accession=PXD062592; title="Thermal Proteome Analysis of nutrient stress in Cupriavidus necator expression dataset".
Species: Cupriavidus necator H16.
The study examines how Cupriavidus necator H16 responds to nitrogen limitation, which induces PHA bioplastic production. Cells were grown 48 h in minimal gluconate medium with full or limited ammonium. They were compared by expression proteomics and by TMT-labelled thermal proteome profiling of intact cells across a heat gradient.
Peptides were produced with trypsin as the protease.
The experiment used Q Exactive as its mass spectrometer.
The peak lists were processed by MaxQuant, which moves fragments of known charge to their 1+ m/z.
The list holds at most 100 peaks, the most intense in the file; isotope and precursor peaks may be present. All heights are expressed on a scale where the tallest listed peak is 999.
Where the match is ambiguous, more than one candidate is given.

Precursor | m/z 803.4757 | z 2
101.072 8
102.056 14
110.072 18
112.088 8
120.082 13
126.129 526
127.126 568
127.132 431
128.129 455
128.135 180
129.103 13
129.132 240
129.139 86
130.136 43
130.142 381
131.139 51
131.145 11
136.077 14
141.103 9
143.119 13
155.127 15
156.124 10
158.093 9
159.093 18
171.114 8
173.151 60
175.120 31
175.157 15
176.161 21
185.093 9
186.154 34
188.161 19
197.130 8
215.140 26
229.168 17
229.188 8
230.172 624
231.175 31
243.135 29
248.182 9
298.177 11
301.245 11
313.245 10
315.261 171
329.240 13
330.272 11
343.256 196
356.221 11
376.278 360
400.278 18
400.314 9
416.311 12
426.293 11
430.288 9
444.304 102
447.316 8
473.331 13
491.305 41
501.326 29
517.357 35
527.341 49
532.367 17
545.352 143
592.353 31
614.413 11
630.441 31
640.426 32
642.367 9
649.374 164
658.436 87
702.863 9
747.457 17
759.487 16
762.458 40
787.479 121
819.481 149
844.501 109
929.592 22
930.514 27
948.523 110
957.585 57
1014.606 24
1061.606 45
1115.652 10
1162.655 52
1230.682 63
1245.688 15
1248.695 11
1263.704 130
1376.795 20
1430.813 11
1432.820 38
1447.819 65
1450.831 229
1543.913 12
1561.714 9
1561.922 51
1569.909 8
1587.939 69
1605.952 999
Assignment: (+229.16)-ITTIEGIGTDK(+229.16), 99%
Modified residues: a TMT 6/10/11-plex tag on the N-terminus and a TMT 6/10/11-plex tag on K11
Calculated mass: 1604.9391 Da
Share of listed intensity explained: 87%
Backbone bonds with an ion: 10 of 10
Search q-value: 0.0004
Order taken from the database: none
Labelled peaks:
- imm. E, 102.056
- reporter ion, 126.129
- reporter ion, 127.126
- reporter ion, 127.132
- reporter ion, 128.129
- reporter ion, 128.135
- reporter ion, 129.132
- reporter ion, 129.139
- reporter ion, 130.136
- reporter ion, 130.142
- reporter ion, 131.139
- reporter ion, 131.145
- int(GI-CO), 143.119
- int(GI), 171.114
- int(TI-H2O), 197.130
- int(TI), 215.140
- cleaved tag, 230.172
- cleaved tag isotope, 231.175
- int(IE), 243.135
- a1+, 315.261
- b1+, 343.256
- y1+, 376.278
- a2+, 416.311
- b2-H2O+, 426.293
- b2+, 444.304
- y2+, 491.305
- a3+, 517.357
- b3-H2O+, 527.341
- b3+, 545.352
- y3+, 592.353
- a4+, 630.441
- b4-H2O+, 640.426
- y4+, 649.374
- b4+, 658.436
- a5+, 759.487
- y5+, 762.458
- b5+, 787.479
- y6+, 819.481
- b6+, 844.501
- a7+, 929.592
- y7-H2O+, 930.514
- y7+, 948.523
- b7+, 957.585
- b8+, 1014.606
- y8+, 1061.606
- b9+, 1115.652
- y9+, 1162.655
- b10+, 1230.682
- y10-H2O+, 1245.688
- y10+, 1263.704
- parent+, 1605.952